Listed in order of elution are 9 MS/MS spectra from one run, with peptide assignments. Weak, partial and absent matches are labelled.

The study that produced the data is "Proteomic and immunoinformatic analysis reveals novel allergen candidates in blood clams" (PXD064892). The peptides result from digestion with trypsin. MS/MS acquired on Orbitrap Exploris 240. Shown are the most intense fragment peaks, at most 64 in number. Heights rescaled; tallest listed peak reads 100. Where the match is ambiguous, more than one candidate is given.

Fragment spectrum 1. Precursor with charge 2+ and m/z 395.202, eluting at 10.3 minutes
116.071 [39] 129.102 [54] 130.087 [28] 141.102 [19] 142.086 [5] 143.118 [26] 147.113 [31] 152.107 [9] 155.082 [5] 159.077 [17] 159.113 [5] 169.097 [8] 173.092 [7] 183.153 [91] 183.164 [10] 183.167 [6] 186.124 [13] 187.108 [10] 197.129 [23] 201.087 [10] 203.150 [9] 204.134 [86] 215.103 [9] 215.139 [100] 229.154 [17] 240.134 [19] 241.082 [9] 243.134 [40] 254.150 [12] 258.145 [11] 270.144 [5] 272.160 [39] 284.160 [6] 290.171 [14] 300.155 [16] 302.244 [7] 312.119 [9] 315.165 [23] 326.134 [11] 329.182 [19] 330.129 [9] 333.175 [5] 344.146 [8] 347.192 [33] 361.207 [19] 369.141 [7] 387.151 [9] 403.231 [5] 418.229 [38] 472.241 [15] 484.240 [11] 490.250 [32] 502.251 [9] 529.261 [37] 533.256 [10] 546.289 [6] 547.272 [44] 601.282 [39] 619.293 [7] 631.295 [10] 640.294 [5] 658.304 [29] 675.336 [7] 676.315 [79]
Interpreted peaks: y1 at 147.113 | y3 at 361.207 | y4 at 490.250 | y5 at 547.272 | y6 at 676.315 | b2 at 243.134 | b3 at 300.155 | y1-H2O at 129.102 | y1-NH3 at 130.087 | y2-NH3 at 229.154 | y4-H2O at 472.241 | y5-H2O at 529.261 | y6-H2O at 658.304 | a2 at 215.139 | a3 at 272.160 | int EDV-H2O at 326.134 | int EDV at 344.146
Sequences that fit: {"LEGEDVK": "90%", "IEEAAEK": "5%"}
Chemical formula: C33H56N8O14
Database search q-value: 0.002
Measured neutral mass: 788.389 Da

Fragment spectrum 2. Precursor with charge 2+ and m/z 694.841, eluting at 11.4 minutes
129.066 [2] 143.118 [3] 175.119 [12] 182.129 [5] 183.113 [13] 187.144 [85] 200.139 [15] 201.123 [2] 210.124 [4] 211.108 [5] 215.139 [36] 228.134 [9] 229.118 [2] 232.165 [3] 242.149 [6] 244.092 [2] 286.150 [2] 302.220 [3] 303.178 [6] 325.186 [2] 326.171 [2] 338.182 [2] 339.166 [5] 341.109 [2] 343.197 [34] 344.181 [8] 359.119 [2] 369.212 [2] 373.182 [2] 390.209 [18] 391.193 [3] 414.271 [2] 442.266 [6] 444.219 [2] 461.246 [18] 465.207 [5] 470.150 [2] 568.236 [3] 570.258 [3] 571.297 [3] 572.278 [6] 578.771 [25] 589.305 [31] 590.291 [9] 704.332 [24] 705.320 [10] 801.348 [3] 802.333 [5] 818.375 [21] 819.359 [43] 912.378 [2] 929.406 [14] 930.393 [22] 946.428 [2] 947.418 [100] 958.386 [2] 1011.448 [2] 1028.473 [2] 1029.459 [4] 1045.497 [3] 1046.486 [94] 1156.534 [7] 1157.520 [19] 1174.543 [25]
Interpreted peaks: y1 at 175.119 | y2 at 303.178 | y3 at 390.209 | y4 at 461.246 | y5 at 589.305 | y6 at 704.332 | y7 at 819.359 | y8 at 947.418 | y9 at 1046.486 | y10 at 1174.543 | b2 at 215.139 | b3 at 343.197 | b4 at 442.266 | y2-NH3 at 286.150 | y3-NH3 at 373.182 | y4-NH3 at 444.219 | y5-H2O at 571.297 | y5-NH3 at 572.278 | y7-H2O at 801.348 | y7-NH3 at 802.333 | y8-H2O at 929.406 | y8-NH3 at 930.393 | y8-H2O++ at 465.207 | y9-H2O at 1028.473 | y9-NH3 at 1029.459 | y10-H2O at 1156.534 | y10-NH3 at 1157.520 | y10-H2O++ at 578.771 | b3-H2O at 325.186 | b3-NH3 at 326.171 | a2 at 187.144 | a4 at 414.271 | int QV-CO at 200.139 | int QV at 228.134 | int LQ at 242.149 | int QN(+0.98) at 244.092 | int QN(+0.98)D at 359.119
Sequences that fit: {"TLQVQN(+0.98)DQASQR": "85%", "TLQVQNDQ(+0.98)ASQR": "5%"}
Chemical formula: C55H93N19O23
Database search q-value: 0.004
Measured neutral mass: 1387.667 Da

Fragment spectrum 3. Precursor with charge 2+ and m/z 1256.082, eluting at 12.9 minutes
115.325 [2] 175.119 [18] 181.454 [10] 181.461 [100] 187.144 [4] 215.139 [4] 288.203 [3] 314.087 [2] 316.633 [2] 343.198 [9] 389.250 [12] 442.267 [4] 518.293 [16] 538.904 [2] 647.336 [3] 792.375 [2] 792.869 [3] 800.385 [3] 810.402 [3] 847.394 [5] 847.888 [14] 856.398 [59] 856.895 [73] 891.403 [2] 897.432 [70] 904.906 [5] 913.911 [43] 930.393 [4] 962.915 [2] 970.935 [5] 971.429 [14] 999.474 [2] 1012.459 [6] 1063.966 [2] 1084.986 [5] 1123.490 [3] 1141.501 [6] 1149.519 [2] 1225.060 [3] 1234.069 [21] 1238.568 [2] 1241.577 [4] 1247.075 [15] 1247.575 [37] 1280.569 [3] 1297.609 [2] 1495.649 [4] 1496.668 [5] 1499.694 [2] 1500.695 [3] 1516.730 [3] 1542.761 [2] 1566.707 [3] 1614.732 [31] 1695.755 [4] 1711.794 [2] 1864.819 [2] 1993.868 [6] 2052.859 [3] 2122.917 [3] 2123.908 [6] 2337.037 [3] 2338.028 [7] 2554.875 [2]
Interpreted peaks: y1 at 175.119 | y2 at 288.203 | y3 at 389.250 | y4 at 518.293 | y5 at 647.336 | y6 at 810.402 | y7 at 897.432 | y8 at 1012.459 | y9 at 1141.501 | y10 at 1297.609 | y13++ at 792.375 | y14 at 1711.794 | y14++ at 856.398 | y15++ at 913.911 | y16++ at 971.429 | y18++ at 1084.986 | b2 at 215.139 | b3 at 343.198 | b4 at 442.267 | b7 at 800.385 | b9 at 999.474 | b13 at 1499.694 | b14 at 1614.732 | b16 at 1864.819 | b17 at 1993.868 | b18 at 2122.917 | b20 at 2337.037 | y9-H2O at 1123.490 | y10-NH3 at 1280.569 | y13-NH3 at 1566.707 | y14-H2O++ at 847.394 | y14-NH3++ at 847.888 | y15-H2O++ at 904.906 | y16-NH3++ at 962.915 | y17-NH3 at 2052.859 | a2 at 187.144 | p-H2O++ at 1247.075 | p-NH3++ at 1247.575 | y14++ M+1 at 856.895 | b13 M+1 at 1500.695 | b18 M+1 at 2123.908 | b20 M+1 at 2338.028
Sequences that fit: {"TLQVQN(+0.98)DQASQREDSYEETIR": "80%", "TLQVQ(+0.98)NDQASQREDSYEETIR": "15%"}
Measured neutral mass: 2510.149 Da

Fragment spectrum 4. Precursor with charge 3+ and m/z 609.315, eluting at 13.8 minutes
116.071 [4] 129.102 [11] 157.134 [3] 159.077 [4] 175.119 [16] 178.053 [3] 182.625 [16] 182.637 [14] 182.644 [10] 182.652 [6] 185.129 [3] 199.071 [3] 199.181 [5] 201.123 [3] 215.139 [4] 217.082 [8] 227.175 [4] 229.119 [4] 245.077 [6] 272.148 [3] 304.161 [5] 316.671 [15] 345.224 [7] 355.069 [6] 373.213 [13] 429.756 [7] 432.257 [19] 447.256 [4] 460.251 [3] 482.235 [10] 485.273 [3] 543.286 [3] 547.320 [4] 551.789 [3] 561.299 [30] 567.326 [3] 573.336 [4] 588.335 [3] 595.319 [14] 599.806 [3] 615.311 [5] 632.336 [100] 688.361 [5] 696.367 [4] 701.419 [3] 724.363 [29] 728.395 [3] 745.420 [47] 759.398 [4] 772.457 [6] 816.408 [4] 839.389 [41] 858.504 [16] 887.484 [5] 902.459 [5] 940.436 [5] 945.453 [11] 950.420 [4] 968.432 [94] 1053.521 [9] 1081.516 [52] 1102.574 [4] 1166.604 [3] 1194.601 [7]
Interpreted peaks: y1 at 175.119 | y2 at 304.161 | y3 at 432.257 | y4 at 561.299 | y5 at 632.336 | y5++ at 316.671 | y6 at 745.420 | y6++ at 373.213 | y7 at 858.504 | y7++ at 429.756 | y9 at 1102.574 | y9++ at 551.789 | b2 at 229.119 | b4 at 482.235 | b5 at 595.319 | b6 at 724.363 | b7 at 839.389 | b8 at 968.432 | b9 at 1081.516 | b10 at 1194.601 | y4-H2O at 543.286 | y4-H2O++ at 272.148 | y5-NH3 at 615.311 | y6-NH3 at 728.395 | y8-H2O++ at 485.273 | b8-H2O at 950.420 | a2 at 201.123 | a5 at 567.326 | a6 at 696.367 | a8 at 940.436 | a9 at 1053.521 | a10 at 1166.604 | int LA-CO at 157.134 | int LA at 185.129 | int LL-CO at 199.181 | int ED-CO at 217.082 | int LL at 227.175 | int ED at 245.077
Sequences that fit: {"EVD(-18.01)RLEDELLAEKER": "75%", "EVDRLE(-18.01)DELLAEKER": "5%"}
Measured neutral mass: 1824.923 Da

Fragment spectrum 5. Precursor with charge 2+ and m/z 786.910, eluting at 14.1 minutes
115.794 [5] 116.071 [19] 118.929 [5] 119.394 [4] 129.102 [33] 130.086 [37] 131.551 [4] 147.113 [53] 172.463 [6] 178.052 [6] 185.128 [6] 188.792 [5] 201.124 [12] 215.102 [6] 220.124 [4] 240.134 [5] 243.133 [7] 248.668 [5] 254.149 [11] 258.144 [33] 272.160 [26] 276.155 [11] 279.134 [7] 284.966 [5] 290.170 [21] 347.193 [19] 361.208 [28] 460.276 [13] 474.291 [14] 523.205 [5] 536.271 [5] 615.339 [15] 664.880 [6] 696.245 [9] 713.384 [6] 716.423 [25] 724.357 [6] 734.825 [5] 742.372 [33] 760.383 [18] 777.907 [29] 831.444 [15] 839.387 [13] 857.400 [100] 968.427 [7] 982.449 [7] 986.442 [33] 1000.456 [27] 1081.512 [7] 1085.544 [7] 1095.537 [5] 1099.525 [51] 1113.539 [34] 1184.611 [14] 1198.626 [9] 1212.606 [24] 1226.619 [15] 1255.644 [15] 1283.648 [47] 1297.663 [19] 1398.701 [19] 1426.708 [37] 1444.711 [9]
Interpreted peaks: y1 at 147.113 | y2 at 290.170 | y3 at 361.208 | y4 at 474.291 | y6 at 716.423 | y7 at 831.444 | y10++ at 615.339 | b6 at 742.372 | b7 at 857.400 | b8 at 986.442 | b9 at 1099.525 | b10 at 1212.606 | b11 at 1283.648 | b12 at 1426.708 | y1-H2O at 129.102 | y1-NH3 at 130.086 | y2-H2O at 272.160 | y12-H2O++ at 713.384 | b6-H2O at 724.357 | b7-H2O at 839.387 | b8-H2O at 968.427 | b9-H2O at 1081.512 | a2 at 201.124 | a10 at 1184.611 | a11 at 1255.644 | p-H2O++ at 777.907 | int LA at 185.128 | int VD at 215.102 | int LE at 243.133
Sequences that fit: {"EVDRLEDELLAE(+14.02)K": "60%", "EVDRLEDE(+14.02)LLAEK": "30%"}
Measured neutral mass: 1571.805 Da

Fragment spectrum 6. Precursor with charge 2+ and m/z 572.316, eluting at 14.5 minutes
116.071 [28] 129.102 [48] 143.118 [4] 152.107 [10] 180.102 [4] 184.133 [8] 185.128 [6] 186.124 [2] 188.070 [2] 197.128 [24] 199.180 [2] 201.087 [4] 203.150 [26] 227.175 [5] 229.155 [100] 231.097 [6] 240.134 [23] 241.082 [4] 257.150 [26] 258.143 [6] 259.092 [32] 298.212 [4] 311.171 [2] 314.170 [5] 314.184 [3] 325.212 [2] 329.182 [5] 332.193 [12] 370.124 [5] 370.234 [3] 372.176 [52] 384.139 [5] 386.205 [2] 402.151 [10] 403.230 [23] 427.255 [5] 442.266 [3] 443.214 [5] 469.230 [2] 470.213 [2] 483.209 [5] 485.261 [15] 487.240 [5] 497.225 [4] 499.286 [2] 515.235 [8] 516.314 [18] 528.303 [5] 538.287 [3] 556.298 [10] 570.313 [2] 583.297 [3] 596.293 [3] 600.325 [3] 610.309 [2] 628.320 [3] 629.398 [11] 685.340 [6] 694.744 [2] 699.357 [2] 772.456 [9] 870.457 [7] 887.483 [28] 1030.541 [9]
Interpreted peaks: none
Sequences that fit: not identified
Measured neutral mass: 1142.617 Da

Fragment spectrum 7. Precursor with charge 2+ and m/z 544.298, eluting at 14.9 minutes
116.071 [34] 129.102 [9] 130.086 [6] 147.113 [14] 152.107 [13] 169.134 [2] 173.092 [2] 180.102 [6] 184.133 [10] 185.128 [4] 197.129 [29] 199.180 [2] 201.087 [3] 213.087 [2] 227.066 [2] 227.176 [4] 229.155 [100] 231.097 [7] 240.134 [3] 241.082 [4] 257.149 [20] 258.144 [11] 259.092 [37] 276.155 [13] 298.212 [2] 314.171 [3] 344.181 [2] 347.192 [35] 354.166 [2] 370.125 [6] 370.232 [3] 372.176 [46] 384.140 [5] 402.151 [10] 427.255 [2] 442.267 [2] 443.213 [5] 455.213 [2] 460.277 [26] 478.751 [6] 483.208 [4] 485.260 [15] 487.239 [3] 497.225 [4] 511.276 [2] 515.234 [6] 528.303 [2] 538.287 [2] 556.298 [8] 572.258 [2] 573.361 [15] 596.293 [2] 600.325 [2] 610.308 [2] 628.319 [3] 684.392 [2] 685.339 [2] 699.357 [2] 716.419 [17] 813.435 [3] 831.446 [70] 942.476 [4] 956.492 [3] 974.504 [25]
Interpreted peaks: y1 at 147.113 | y2 at 276.155 | y3 at 347.192 | y4 at 460.277 | y5 at 573.361 | y6 at 716.419 | y7 at 831.446 | y8 at 974.504 | b2 at 257.149 | b3 at 372.176 | b4 at 515.234 | b5 at 628.319 | y1-H2O at 129.102 | y1-NH3 at 130.086 | y2-H2O at 258.144 | y4-H2O at 442.267 | y7-H2O at 813.435 | y8-H2O at 956.492 | y8-H2O++ at 478.751 | b3-H2O at 354.166 | b4-H2O at 497.225 | b5-H2O at 610.308 | a2 at 229.155 | a3 at 344.181 | a4 at 487.239 | a5 at 600.325 | int AE-CO at 173.092 | int LA at 185.128 | int LL-CO at 199.180 | int AE at 201.087 | int LL at 227.176 | int E(+14.02)D-CO at 231.097 | int E(+14.02)D-H2O at 241.082 | int E(+14.02)D at 259.092 | int LLA at 298.212 | int LAE at 314.171 | int E(+14.02)LL at 370.232 | int E(+14.02)DE(+14.02)-H2O at 384.140 | int E(+14.02)DE(+14.02) at 402.151 | int LLAE at 427.255 | int DE(+14.02)LL at 485.260
Sequences that fit: {"LE(+14.02)DE(+14.02)LLAEK": "90%"}
Chemical formula: C48H82N10O18
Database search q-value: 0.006
Measured neutral mass: 1086.581 Da

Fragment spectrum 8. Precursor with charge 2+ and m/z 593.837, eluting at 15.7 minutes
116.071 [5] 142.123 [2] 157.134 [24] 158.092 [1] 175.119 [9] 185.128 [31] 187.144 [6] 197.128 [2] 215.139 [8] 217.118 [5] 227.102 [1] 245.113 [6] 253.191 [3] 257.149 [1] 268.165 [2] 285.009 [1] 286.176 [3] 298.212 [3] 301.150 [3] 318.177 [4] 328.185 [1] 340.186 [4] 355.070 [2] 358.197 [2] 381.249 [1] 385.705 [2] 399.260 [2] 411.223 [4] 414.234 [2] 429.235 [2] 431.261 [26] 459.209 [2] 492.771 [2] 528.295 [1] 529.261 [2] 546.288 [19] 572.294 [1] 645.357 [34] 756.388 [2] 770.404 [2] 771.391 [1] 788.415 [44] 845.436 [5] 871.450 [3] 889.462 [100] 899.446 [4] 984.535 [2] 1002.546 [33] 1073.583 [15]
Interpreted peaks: y1 at 175.119 | y2 at 318.177 | y3 at 431.261 | y4 at 546.288 | y5 at 645.357 | y6 at 788.415 | y7 at 889.462 | y8 at 1002.546 | y9 at 1073.583 | b2 at 185.128 | b3 at 298.212 | b4 at 399.260 | y1-NH3 at 158.092 | y2-NH3 at 301.150 | y3-NH3 at 414.234 | y4-NH3 at 529.261 | y6-H2O at 770.404 | y6-NH3 at 771.391 | y6-H2O++ at 385.705 | y7-H2O at 871.450 | y8-H2O at 984.535 | y8-H2O++ at 492.771 | y9-H2O++ at 528.295 | b4-H2O at 381.249 | a2 at 157.134 | int IT-CO at 187.144 | int IT-H2O at 197.128 | int IT at 215.139 | int TE(+14.02)-CO at 217.118 | int TE(+14.02)-H2O at 227.102 | int TE(+14.02) at 245.113 | int LE(+14.02) at 257.149 | int AIT-H2O at 268.165 | int AIT at 286.176 | int VDL at 328.185 | int ITE(+14.02)-H2O at 340.186 | int ITE(+14.02) at 358.197 | int AITE(+14.02) at 429.235 | int TE(+14.02)VD at 459.209
Sequences that fit: {"LAITE(+14.02)VDLE(+14.02)R": "90%"}
Chemical formula: C52H91N13O18
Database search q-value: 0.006
Measured neutral mass: 1185.659 Da

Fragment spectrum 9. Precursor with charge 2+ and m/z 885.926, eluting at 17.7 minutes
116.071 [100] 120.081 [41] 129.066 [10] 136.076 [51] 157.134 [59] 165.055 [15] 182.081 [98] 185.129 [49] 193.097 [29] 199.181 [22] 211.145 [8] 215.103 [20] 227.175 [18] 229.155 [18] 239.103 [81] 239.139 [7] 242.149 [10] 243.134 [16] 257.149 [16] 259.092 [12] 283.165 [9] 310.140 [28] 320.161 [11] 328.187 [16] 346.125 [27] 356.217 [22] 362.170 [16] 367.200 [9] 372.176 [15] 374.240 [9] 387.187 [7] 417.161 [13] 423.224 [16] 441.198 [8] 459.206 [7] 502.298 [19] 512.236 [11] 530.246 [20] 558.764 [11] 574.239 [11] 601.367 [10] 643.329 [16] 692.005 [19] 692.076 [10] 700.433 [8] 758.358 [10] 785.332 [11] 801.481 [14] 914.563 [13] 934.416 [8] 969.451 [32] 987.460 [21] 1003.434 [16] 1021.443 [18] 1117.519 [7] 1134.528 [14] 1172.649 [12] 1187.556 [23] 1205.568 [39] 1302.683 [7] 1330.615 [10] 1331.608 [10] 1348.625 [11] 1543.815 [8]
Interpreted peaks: y1 at 182.081 | y2 at 239.103 | y3 at 310.140 | y4 at 423.224 | b2 at 185.129 | b4 at 387.187 | b5 at 530.246 | b6 at 643.329 | b7 at 758.358 | b9 at 987.460 | b10 at 1134.528 | b11 at 1205.568 | b12 at 1348.625 | b5-H2O at 512.236 | b9-H2O at 969.451 | b11-H2O at 1187.556 | b12-H2O at 1330.615 | b12-NH3 at 1331.608 | a2 at 157.134 | int AG at 129.066 | int AE(+14.02) at 215.103 | int E(+14.02)L-CO at 229.155 | int E(+14.02)L-H2O at 239.139 | int LAG at 242.149 | int E(+14.02)L at 257.149 | int DE(+14.02) at 259.092 | int TFA at 320.161 | int AE(+14.02)L at 328.187 | int SDE(+14.02) at 346.125 | int FAE(+14.02) at 362.170 | int DE(+14.02)L at 372.176 | int ISDE(+14.02) at 459.206 | imm. F at 120.081 | imm. Y at 136.076
Sequences that fit: {"AISDE(+14.02)LDQTFAE(+14.02)LAGY": "90%"}
Chemical formula: C79H119N17O29
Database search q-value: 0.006
Measured neutral mass: 1769.837 Da